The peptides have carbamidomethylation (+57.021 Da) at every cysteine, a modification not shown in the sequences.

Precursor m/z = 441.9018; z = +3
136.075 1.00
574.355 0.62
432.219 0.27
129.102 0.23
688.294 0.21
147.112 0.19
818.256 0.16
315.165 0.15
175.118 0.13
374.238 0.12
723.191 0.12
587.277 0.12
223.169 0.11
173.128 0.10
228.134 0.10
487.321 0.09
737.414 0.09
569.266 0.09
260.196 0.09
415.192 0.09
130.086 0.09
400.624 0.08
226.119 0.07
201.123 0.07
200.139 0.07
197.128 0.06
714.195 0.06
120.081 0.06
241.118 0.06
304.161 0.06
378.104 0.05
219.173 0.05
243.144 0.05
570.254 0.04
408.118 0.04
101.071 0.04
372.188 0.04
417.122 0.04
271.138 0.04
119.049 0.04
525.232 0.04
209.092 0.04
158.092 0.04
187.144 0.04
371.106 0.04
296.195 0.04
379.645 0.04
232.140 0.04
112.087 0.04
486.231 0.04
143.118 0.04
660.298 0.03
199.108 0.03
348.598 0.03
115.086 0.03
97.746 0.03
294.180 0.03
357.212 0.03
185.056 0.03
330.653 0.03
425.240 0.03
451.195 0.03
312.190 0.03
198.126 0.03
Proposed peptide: NKENTYSLNIK, probability 99%
Elemental formula: C57H94N16O20 | Precursor error: +0.4 ppm | Bond coverage: 9 of 10 | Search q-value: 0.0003 | Residues whose order the peaks leave open: N1-K2
Fragment ions:
y1 147.112
y2 260.196
y3 374.238
y4 487.321
y5 574.355
y6 737.414
b2 243.144
b3 372.188
b4 486.231
b5 587.277
y1-H2O 129.102
y1-NH3 130.086
y3-NH3 357.212
b2-NH3 226.119
b5-H2O 569.266
b5-NH3 570.254
int(SL-CO) 173.128
int(LN-CO) 200.139
int(SL) 201.123
int(LN) 228.134
int(SLN) 315.165
Imm-Y 136.075

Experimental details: The sample was taken from Flavobacterium johnsoniae. Sample conditions: strain: CJ1827 (streptomycin-resistant derivative of ATCC 17061); material: cell lysate; medium: Casitone Yeast Extract (CYE); extract: anti-GFP co-immunoprecipitation after DSSO cross-linking. Proteolytic enzyme: trypsin. Data acquired on Q Exactive Plus. Where isotope peaks gave a fragment's charge, it was converted to its singly charged m/z.